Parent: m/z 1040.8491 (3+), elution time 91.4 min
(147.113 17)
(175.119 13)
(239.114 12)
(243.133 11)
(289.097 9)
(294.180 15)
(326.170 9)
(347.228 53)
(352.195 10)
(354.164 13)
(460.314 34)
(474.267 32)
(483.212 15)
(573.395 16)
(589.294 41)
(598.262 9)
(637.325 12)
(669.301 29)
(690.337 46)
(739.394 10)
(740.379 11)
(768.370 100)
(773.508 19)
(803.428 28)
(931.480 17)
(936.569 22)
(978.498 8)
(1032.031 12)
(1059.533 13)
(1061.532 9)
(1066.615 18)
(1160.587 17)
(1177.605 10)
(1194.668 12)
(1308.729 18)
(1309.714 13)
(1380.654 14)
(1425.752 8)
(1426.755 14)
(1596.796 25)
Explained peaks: y(1) at 175.119; b(2) at 239.114; internal LE at 243.133; b(3) at 352.195; y(4) at 474.267; y(5) at 589.294; b(5) at 598.262; b(6) at 669.301; y(6) at 690.337; a(7) at 740.379; b(7) at 768.370; y(7) at 803.428; y(8) at 931.480; b(9) at 978.498; y(9) at 1059.533; b(10)-H2O at 1061.532; y(10) at 1160.587; y(12) at 1380.654
Match: THLMDAVPLTLGQEFSGYTQQLTN[Deamidated]GLER
Chance of being right: 98%
Mods: deamidation on N24; Chemical formula: C136H214N36O46S; Error: +0.7 ppm; Share of listed intensity explained: 53%; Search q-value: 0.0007; Order not fixed by the main ion series: T1-H2, M4-D5, P8-L9, T10-S16, G17-Y18, G25-E27

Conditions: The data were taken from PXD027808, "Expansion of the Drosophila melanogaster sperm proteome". Origin (species): Drosophila melanogaster. Conditions of this sample: strain: w1118; material: sperm from seminal vesicles; time: 7 days old; medium: cornmeal medium. Proteins were proteolysed with trypsin. Instrument | Q Exactive.